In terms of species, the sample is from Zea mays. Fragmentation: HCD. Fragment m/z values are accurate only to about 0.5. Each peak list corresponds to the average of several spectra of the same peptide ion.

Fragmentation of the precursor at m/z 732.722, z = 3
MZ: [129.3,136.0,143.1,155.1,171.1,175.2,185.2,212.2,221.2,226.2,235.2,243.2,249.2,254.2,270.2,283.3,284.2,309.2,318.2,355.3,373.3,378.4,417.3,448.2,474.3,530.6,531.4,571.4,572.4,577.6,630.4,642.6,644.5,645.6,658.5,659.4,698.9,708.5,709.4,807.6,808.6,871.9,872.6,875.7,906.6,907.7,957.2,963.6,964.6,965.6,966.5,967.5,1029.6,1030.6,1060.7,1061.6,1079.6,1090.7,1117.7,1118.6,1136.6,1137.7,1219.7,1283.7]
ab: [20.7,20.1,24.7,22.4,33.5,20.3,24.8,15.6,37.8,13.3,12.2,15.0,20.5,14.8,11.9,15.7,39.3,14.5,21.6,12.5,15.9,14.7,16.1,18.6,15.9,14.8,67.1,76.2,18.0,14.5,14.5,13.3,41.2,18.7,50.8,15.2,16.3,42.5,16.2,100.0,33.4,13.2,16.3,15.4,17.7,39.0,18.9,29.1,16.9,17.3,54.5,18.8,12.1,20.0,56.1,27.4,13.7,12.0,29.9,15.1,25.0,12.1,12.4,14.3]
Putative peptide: AVIVATNMLESM(+15.99)IVHPTPTR
Est. probability: 99%
Theoretical neutral mass: 2195.1442 Da
Order not shown by the fragments: A1-V2, T6-M8, E10-I13, P18-T19
Marked peaks: 143.1 (a2); 171.1 (b2); 175.2 (y1); 284.2 (b3); 373.3 (y3); 474.3 (y4); 571.4 (y5); 572.4 (y5 M+1); 642.6 (y11^2); 698.9 (y12^2); 708.5 (y6); 709.4 (y6 M+1); 807.6 (y7); 808.6 (y7 M+1); 871.9 (y15^2); 907.7 (y16^2); 957.2 (y17^2); 1136.6 (y10-H2O); 1137.7 (y10-H2O M+1); 1283.7 (y11)